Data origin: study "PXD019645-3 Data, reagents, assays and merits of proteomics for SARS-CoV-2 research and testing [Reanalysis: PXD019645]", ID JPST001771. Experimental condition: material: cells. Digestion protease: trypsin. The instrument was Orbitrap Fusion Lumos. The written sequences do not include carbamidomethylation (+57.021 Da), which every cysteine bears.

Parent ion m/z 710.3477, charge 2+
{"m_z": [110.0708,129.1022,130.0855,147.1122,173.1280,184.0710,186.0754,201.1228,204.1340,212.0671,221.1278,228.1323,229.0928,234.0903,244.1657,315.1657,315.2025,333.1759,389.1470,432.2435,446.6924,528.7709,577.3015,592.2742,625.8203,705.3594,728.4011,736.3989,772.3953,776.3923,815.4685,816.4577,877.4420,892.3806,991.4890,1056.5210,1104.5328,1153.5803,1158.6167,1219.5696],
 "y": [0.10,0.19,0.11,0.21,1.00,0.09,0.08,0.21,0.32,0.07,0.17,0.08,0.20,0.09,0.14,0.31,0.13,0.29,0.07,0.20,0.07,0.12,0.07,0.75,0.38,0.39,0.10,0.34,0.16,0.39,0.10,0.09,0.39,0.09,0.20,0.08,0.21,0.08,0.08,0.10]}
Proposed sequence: SINNNTAICVEGK, probability 0.99
PTMs: only the fixed ones | Mass error: -1.1 ppm | Share of listed intensity explained: 66% | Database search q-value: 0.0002 | Precursor neutral mass: 1418.681 Da | Residues whose order the peaks leave open: S1-I2
Identified fragments: 173.1280 = a(2); 592.2742 = y(5); 705.3594 = y(6); 776.3923 = y(7); 877.4420 = y(8); 204.1340 = y(2); 315.1657 = b(3); 333.1759 = y(3); 201.1228 = b(2); 147.1122 = y(1); 229.0928 = internal-NN; 991.4890 = y(9); 432.2435 = y(4); 129.1022 = y(1)-H2O; 130.0855 = y(1)-NH3; 1219.5696 = y(11); 228.1323 = internal-IN; 389.1470 = internal-CVE